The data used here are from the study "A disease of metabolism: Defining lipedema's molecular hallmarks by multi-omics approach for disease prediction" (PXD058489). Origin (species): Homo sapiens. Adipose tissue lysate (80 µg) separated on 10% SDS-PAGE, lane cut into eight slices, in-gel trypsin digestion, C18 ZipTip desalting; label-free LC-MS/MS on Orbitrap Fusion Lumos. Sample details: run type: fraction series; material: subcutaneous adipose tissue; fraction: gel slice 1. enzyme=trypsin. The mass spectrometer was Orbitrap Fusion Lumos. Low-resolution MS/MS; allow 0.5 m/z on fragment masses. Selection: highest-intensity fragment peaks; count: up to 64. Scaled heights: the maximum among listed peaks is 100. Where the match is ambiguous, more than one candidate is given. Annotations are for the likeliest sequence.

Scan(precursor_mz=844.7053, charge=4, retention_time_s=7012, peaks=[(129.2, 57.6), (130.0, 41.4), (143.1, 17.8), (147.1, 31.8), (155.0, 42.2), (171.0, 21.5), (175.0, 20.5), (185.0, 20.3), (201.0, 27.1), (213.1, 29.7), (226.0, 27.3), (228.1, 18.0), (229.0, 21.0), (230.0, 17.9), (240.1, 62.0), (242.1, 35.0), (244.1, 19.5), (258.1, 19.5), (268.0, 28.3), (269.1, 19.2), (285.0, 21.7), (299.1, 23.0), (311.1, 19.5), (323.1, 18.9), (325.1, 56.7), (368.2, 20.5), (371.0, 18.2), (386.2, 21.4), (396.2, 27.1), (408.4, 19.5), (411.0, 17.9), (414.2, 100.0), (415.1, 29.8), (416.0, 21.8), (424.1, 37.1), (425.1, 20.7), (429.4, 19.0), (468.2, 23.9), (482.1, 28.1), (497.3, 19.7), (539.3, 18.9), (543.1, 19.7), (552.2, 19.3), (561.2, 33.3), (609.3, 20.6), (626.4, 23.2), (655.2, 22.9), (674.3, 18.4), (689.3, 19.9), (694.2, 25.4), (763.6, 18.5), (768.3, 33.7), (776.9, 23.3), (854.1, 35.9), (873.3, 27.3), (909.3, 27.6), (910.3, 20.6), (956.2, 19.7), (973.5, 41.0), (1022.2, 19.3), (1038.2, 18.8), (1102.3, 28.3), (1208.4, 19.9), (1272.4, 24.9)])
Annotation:
147.1  y1 +K
414.2  y4 +PGI
561.2  y5 +M(+15.99)
689.3  y6 +Q
973.5  y9 +GNL
1102.3  y10 +E
1272.4  y12 +GL
258.1  b3 +GSL
386.2  b5 +GA
776.9  b18 2+
854.1  b20 2+ +PG
129.2  y1-H2O
242.1  y2-H2O
299.1  y3-H2O
396.2  y4-H2O
240.1  b3-H2O
655.2  b8-H2O
415.1  y4 iso1
Top candidate: GSLGATGEIKGPTVGGGLPGIGVQGLEGNLQM(+15.99)PGIK (strong, 90%)
Mods: oxidation on M32
Precursor mass error: +1.6 ppm
Explained intensity: 37%
Cleavages seen: 11 of 35
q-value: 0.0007
Protein's organism: Homo sapiens
Order taken from the database: G1-L3, G4-A5, T6-L18, P19-G20, I21-Q24, G25-L26, G28-L30, P33-I35